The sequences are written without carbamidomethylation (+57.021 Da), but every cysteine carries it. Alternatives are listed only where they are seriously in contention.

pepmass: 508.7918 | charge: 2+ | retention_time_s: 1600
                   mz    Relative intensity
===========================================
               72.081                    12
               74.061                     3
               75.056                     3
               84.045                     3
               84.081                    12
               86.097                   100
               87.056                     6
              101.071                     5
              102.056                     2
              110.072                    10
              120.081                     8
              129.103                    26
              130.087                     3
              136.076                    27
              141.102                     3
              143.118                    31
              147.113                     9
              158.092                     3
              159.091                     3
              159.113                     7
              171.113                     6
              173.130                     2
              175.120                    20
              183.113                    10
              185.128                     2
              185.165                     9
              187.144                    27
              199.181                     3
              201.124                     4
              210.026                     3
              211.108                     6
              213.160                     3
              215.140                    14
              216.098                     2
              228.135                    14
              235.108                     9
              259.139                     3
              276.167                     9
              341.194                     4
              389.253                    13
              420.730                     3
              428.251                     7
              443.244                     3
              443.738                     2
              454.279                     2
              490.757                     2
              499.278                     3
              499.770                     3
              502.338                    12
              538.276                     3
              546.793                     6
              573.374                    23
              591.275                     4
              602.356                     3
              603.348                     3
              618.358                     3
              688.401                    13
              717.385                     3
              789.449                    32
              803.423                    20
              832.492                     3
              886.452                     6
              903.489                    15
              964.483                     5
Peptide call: INTDALITR - 99%
Chemical formula: C43H77N13O15; Monoisotopic mass: 1015.5662 Da; Intensity explained: 52%; Cleavages seen: 8 of 8; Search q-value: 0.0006; Residues whose order the peaks leave open: none
Peak annotations: imm. T 74.061; imm. L/I 86.097; imm. N 87.056; y1-NH3+ 158.092; y1+ 175.120; internal AL 185.128; internal IT-CO 187.144; b2-NH3+ 211.108; internal IT 215.140; internal NT 216.098; b2+ 228.135; y2-NH3+ 259.139; y2+ 276.167; y3+ 389.253; y8-H2O++ 443.244; y8-NH3++ 443.738; y4+ 502.338; y5+ 573.374; y6+ 688.401; y7+ 789.449; y8+ 903.489

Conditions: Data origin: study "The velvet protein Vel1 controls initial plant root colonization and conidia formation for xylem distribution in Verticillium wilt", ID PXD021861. Taxon: Verticillium dahliae JR2. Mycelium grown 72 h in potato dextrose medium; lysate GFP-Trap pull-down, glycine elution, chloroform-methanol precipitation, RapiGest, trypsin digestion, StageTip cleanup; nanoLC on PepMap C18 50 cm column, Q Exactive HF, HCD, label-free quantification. The sample: strain: JR2; material: vegetative mycelium; medium: potato dextrose medium; time: 72 h growth; extract: GFP-Trap affinity pull-down eluate. enzyme=trypsin. Measured on Q Exactive HF (HCD).